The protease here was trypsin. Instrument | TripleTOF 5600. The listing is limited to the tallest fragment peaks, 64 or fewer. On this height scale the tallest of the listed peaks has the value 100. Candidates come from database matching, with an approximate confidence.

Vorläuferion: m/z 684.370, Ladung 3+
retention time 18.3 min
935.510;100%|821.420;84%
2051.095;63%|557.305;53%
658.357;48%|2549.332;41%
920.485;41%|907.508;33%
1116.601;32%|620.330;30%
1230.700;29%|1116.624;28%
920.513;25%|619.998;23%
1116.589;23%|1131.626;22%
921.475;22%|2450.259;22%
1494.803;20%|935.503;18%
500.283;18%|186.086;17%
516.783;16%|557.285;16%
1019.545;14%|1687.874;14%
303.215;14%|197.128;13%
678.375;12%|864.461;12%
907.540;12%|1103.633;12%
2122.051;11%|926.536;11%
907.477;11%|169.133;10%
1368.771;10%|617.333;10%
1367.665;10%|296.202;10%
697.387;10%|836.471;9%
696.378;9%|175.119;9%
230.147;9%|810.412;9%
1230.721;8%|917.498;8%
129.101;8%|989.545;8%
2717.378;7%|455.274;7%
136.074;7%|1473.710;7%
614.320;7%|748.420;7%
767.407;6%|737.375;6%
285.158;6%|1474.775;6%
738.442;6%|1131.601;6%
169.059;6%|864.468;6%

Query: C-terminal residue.
Arginine (R).

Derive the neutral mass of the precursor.
Result 2050.088 Da; calc: (m/z − 1.00728) × 3.

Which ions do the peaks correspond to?
821.420,y7
2051.095,prec
557.305,y5
658.357,y6
920.485,y8
907.508,a10
1116.601,y10
1230.700,b13
1131.626,b12
1494.803,b15
935.503,b10
500.283,y4
186.086,b2
516.783,b11^2
1019.545,y9
197.128,internal-PV
678.375,y13^2
1103.633,a12
169.133,internal-PV-28
617.333,internal-PVVYTG
697.387,b14^2
836.471,a9
696.378,b7
175.119,y1
917.498,b10-18
455.274,b4
136.074,Y immonium
767.407,b16-18^2
169.059,b2-17
864.468,b9

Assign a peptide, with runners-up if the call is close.
GQLRPGSPAAPVVYTGPLDR (confident)